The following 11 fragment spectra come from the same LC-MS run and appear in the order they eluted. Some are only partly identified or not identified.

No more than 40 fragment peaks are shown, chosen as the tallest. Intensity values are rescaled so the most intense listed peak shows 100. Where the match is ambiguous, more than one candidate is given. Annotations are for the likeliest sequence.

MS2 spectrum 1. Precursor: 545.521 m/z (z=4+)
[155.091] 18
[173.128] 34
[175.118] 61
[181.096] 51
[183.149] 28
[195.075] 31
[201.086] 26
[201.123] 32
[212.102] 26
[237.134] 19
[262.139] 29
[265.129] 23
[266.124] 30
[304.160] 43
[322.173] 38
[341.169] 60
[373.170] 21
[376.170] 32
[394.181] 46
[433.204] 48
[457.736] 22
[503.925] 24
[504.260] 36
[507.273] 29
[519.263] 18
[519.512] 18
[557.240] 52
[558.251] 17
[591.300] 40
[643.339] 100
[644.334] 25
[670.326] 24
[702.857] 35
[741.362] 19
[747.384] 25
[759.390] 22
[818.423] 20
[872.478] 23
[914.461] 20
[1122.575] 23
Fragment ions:
175.118 → y1
304.160 → y2
433.204 → y3
643.339 → y5
322.173 → y5++
872.478 → y7
1122.575 → y9
266.124 → b2
394.181 → b3
557.240 → b4
670.326 → b5
741.362 → b6
376.170 → b3-H2O
Shortlist:
- HQQYLAQM[Carbamidomethyl]YSTKPLEER, 0.75

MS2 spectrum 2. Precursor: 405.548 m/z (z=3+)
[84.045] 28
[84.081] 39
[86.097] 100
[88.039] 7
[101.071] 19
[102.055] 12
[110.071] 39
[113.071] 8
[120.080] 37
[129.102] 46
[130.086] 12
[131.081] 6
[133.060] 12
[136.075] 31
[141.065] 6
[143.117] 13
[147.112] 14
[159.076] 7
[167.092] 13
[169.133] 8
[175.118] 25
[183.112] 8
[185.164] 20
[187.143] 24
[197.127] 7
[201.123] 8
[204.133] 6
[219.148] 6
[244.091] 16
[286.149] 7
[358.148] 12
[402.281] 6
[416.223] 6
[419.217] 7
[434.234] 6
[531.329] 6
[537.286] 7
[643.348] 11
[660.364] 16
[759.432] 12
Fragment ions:
175.118 → y1
416.223 → y4
643.348 → y6
419.217 → y7++
197.127 → b2-H2O
187.143 → a2
86.097 → imm. L/I
110.071 → imm. H
136.075 → imm. Y
Shortlist:
- TIYH[Carbamidomethyl]LNPSGR, 0.35
- SLRKHEMEGK, 0.05
More than one sequence is compatible with the scan.

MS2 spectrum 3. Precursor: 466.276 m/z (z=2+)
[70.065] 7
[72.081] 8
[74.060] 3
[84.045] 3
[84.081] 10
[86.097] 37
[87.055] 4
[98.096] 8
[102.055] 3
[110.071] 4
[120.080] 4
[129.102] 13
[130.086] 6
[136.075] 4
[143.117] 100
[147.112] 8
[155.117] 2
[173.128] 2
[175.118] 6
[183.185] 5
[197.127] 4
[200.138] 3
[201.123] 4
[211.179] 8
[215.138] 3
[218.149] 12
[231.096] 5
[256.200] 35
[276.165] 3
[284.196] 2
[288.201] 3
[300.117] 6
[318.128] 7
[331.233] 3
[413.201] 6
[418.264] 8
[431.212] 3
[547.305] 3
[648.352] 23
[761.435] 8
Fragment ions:
147.112 → y1
218.149 → y2
331.233 → y3
418.264 → y4
547.305 → y5
648.352 → y6
761.435 → y7
284.196 → b2
129.102 → y1-H2O
130.086 → y1-NH3
200.138 → y2-H2O
201.123 → y2-NH3
143.117 → a1
256.200 → a2
197.127 → internal-LT-H2O
215.138 → internal-LT
231.096 → internal-TE
300.117 → internal-TES-H2O
318.128 → internal-TES
431.212 → internal-LTES
74.060 → imm. T
84.045 → imm. E-H2O
84.081 → imm. K-NH3
86.097 → imm. L/I
102.055 → imm. E
Shortlist:
- [Carbamidomethyl]-LLTESIAK, 0.90
Calculated mass: 930.5386 Da

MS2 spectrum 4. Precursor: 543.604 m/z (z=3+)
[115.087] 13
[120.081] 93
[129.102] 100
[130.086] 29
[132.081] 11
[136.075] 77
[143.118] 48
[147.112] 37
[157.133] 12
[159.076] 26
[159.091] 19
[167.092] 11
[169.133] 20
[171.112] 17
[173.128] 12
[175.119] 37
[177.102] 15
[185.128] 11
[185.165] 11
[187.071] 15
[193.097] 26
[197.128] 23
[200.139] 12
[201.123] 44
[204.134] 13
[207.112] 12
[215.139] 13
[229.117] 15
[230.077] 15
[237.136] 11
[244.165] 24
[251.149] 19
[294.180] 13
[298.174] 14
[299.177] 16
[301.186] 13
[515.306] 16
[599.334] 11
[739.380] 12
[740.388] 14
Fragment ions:
147.112 → y1
599.334 → y5
230.077 → b2
129.102 → y1-H2O
130.086 → y1-NH3
200.139 → y2-H2O
201.123 → y2-NH3
120.081 → imm. F
Shortlist:
- NDIHVESSFMHIAK selected as M+1, 0.60

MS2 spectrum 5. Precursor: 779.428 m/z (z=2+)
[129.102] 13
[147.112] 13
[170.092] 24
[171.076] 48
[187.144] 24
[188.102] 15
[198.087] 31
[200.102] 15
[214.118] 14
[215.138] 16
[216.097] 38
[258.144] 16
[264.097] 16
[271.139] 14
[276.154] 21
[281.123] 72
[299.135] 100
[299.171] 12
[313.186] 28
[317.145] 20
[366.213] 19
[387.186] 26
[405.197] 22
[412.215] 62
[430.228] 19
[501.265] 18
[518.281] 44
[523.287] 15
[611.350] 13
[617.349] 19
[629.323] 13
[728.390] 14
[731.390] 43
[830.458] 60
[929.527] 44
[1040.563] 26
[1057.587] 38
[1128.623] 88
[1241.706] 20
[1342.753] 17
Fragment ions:
147.112 → y1
276.154 → y2
405.197 → y3
518.281 → y4
617.349 → y5
731.390 → y6
830.458 → y7
929.527 → y8
1057.587 → y9
1128.623 → y10
1241.706 → y11
1342.753 → y12
216.097 → b2
317.145 → b3
430.228 → b4
501.265 → b5
629.323 → b6
728.390 → b7
1040.563 → b10
129.102 → y1-H2O
258.144 → y2-H2O
387.186 → y3-H2O
198.087 → b2-H2O
299.135 → b3-H2O
412.215 → b4-H2O
188.102 → a2
187.144 → internal-TI-CO
200.102 → internal-AQ
214.118 → internal-VN
215.138 → internal-TI
299.171 → internal-AQV
313.186 → internal-IAQ
Shortlist:
- [Carbamidomethyl]-ASTIAQVVNVLEEK, 0.70

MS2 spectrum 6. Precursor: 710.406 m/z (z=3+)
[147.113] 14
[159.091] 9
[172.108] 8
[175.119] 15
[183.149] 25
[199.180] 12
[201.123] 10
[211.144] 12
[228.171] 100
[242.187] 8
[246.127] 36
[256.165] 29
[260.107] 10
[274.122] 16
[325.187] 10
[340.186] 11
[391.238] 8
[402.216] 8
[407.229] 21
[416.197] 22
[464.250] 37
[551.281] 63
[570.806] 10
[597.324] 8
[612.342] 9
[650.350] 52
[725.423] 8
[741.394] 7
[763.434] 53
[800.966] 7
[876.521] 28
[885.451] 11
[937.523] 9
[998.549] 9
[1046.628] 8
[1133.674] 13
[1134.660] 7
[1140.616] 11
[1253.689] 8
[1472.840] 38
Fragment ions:
147.113 → y1
407.229 → y3
464.250 → y4
551.281 → y5
650.350 → y6
763.434 → y7
876.521 → y8
1046.628 → y10
1472.840 → y14
800.966 → y15++
937.523 → y17++
256.165 → b2
416.197 → b3
1140.616 → b10
570.806 → b10++
1253.689 → b11
228.171 → a2
183.149 → internal-PL-CO
211.144 → internal-PL
242.187 → internal-LK
246.127 → internal-C[Carbamidomethyl]L-CO
260.107 → internal-VC[Carbamidomethyl]
274.122 → internal-C[Carbamidomethyl]L
340.186 → internal-PLE
402.216 → internal-C[Carbamidomethyl]LK
597.324 → internal-PLESGL
Shortlist:
- [Carbamidomethyl]-VVC[Carbamidomethyl]LKPLESGLLLVSGPYK, 0.70

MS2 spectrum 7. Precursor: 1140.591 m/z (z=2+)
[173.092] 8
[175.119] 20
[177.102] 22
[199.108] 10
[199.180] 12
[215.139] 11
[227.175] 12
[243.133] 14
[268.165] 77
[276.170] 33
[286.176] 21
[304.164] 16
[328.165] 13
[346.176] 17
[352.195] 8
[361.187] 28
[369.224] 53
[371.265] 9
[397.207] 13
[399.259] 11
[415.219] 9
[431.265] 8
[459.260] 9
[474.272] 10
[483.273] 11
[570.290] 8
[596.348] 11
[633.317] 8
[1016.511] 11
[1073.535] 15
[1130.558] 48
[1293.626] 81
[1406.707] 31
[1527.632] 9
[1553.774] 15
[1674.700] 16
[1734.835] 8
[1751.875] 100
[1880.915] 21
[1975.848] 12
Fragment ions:
175.119 → y1
369.224 → y3
596.348 → y5
1016.511 → y9
1073.535 → y10
1130.558 → y11
1293.626 → y12
1406.707 → y13
1553.774 → y14
1751.875 → y16
1880.915 → y17
173.092 → b2
286.176 → b3
399.259 → b4
352.195 → y3-NH3
1734.835 → y16-NH3
268.165 → b3-H2O
371.265 → a4
199.108 → internal-PT
199.180 → internal-LI-CO
215.139 → internal-TL
227.175 → internal-LI
243.133 → internal-IE
328.165 → internal-PTF-H2O
346.176 → internal-PTF
459.260 → internal-PTFI
Shortlist:
- ATLIEPTFIYGGGSFELNPPR selected as M+1, 0.99
Calculated mass: 2278.1634 Da

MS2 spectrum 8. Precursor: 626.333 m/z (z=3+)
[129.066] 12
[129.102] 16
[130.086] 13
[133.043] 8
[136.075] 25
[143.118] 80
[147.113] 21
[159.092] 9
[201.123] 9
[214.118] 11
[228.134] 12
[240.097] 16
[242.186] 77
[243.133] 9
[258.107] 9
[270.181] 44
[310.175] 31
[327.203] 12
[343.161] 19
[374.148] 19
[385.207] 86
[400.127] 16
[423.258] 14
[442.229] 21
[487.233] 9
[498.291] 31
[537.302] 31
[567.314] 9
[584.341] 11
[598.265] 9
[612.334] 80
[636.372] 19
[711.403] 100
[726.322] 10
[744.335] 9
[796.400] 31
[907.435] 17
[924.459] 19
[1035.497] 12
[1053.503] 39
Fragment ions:
147.113 → y1
310.175 → y2
423.258 → y3
537.302 → y4
636.372 → y5
796.400 → y6
924.459 → y7
1053.503 → y8
270.181 → b2
385.207 → b3
498.291 → b4
612.334 → b5
711.403 → b6
129.102 → y1-H2O
130.086 → y1-NH3
907.435 → y7-NH3
1035.497 → y8-H2O
143.118 → a1
242.186 → a2
584.341 → a5
214.118 → internal-NV
228.134 → internal-LN
240.097 → internal-EQ-H2O
243.133 → internal-IE
258.107 → internal-EQ
327.203 → internal-LNV
343.161 → internal-DLN
374.148 → internal-C[Carbamidomethyl]VN
442.229 → internal-VDLN
487.233 → internal-C[Carbamidomethyl]VNL
133.043 → imm. C(cam)
136.075 → imm. Y
Shortlist:
- [Carbamidomethyl]-LVDLNVIEQC[Carbamidomethyl]VNLYK, 0.75

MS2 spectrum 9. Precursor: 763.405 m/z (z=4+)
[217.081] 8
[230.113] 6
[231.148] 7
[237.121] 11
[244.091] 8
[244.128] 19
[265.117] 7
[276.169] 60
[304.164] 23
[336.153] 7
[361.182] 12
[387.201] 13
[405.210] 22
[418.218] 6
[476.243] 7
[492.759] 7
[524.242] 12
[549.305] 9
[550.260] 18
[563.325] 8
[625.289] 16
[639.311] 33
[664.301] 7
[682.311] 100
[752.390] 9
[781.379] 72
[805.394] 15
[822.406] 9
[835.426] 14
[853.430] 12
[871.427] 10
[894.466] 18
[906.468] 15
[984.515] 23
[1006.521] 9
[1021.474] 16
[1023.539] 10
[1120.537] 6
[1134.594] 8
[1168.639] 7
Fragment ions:
361.182 → y3
524.242 → y4
625.289 → y5
682.311 → y6
781.379 → y7
894.466 → y8
304.164 → b2
405.210 → b3
639.311 → b5
752.390 → b6
853.430 → b7
1023.539 → b9
664.301 → y6-H2O
1120.537 → y10-NH3
387.201 → b3-H2O
550.260 → b4-H2O
835.426 → b7-H2O
906.468 → b8-H2O
1006.521 → b19-NH3++
276.169 → a2
217.081 → internal-TD
237.121 → internal-TY-CO
244.091 → internal-DQ
265.117 → internal-TY
336.153 → internal-TYA
Shortlist:
- [Carbamidomethyl]-FVTYALTAVALQHLGLGTDQLVGTYGER, 0.40

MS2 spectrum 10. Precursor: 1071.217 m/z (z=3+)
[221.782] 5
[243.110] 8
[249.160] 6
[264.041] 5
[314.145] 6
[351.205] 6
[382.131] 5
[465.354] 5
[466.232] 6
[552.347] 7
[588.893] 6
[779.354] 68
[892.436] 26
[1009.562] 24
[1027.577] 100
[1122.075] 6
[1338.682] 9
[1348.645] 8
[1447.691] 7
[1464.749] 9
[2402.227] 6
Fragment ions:
351.205 → y3
466.232 → y4
779.354 → y7
892.436 → y8
1348.645 → y12
1447.691 → y13
243.110 → b3
314.145 → b4
1464.749 → b15
Shortlist:
- AGNAPVLELVAEQTAWLVDQNVLPTDDGFK selected as M+1, 0.90
Calculated mass: 3209.6245 Da

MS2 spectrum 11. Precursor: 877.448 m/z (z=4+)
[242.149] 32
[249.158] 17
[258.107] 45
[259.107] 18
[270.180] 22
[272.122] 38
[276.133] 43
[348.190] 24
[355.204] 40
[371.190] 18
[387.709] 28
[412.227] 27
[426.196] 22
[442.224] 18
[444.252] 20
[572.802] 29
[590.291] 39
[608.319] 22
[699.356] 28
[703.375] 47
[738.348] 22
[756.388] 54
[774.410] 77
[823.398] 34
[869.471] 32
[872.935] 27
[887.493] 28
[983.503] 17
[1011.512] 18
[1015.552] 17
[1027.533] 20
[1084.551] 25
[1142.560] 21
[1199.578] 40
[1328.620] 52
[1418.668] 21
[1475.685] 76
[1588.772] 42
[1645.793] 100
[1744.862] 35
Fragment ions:
412.227 → y3
983.503 → y8
1084.551 → y9
1199.578 → y10
1328.620 → y11
1475.685 → y12
738.348 → y12++
1588.772 → y13
1645.793 → y14
823.398 → y14++
1744.862 → y15
872.935 → y15++
276.133 → b2
590.291 → b6
703.375 → b7
774.410 → b8
887.493 → b9
1015.552 → b10
259.107 → b2-NH3
242.149 → internal-LQ
258.107 → internal-QE
270.180 → internal-LVG
272.122 → internal-EAA
348.190 → internal-AYL
371.190 → internal-LQE
Shortlist:
- FQGSAVLALQEAAEAYLVGLFEDTNLC[Carbamidomethyl]AIH[Carbamidomethyl]AK, 0.65

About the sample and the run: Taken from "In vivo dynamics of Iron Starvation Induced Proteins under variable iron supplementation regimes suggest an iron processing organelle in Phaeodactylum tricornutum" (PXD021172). The sample was prepared from Phaeodactylum tricornutum. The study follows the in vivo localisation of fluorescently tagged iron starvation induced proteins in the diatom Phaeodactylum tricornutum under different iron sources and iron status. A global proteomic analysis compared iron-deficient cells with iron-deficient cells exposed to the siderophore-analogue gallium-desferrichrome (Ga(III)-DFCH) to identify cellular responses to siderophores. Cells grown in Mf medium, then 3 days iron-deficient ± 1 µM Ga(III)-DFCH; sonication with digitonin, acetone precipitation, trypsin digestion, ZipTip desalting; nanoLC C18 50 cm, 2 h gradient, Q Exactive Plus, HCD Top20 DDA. The sample: material: cells. The sample was digested using trypsin. The instrument used was Q Exactive Plus.